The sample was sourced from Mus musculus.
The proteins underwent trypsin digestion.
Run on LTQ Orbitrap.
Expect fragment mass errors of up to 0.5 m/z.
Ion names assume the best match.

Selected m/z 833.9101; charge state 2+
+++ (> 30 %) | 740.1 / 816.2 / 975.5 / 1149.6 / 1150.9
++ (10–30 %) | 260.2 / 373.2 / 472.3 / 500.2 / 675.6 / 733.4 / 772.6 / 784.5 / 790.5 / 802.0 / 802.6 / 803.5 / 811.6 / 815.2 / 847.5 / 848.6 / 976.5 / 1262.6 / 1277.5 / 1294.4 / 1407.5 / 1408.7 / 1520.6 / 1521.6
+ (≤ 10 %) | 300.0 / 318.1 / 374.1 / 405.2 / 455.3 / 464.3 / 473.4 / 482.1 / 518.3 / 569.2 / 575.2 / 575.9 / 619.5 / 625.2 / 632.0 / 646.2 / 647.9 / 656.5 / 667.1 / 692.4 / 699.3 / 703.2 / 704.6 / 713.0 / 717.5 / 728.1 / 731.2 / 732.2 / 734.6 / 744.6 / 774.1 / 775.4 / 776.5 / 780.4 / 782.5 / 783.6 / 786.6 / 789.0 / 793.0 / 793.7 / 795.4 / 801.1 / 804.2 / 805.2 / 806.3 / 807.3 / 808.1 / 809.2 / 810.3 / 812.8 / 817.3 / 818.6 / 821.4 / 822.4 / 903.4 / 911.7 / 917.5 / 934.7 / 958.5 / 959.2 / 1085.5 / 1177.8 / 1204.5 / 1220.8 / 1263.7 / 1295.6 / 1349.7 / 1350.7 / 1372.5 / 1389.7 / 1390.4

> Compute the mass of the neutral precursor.
The neutral mass is 1665.806 Da, from (m/z − 1.00728) × 2.

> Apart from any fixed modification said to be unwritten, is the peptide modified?
Yes, the following: propionamide on C6 and oxidation on M10.

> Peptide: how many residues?
14 residues in total.

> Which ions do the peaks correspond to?
260.2,y2
318.1,b3
373.2,y3
374.1,y3 M+1
405.2,b4
455.3,y4-NH3
472.3,y4
473.4,y4 M+1
500.2,b5-H2O
518.3,b5
575.2,y9++
619.5,y5
632.0,y10++
675.6,y11++
733.4,y6
734.6,y6 M+1
740.1,y12++
847.5,y7
848.6,y7 M+1
958.5,y8-NH3
975.5,y8
976.5,y8 M+1
1149.6,y9
1262.6,y10
1263.7,y10 M+1
1277.5,b11-NH3
1294.4,b11
1349.7,y11
1407.5,b12
1408.7,b12 M+1
1520.6,b13

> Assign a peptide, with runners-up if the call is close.
TSESLC(+71.04)QNNM(+15.99)VILK
Probability correct: 0.90

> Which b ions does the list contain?
b3, b4, b5, b11, b12 and b13.

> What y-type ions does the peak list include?
y2, y3, y4, y5, y6, y7, y8, y9, y10, y11 and y12.

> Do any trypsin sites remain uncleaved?
Count: 0.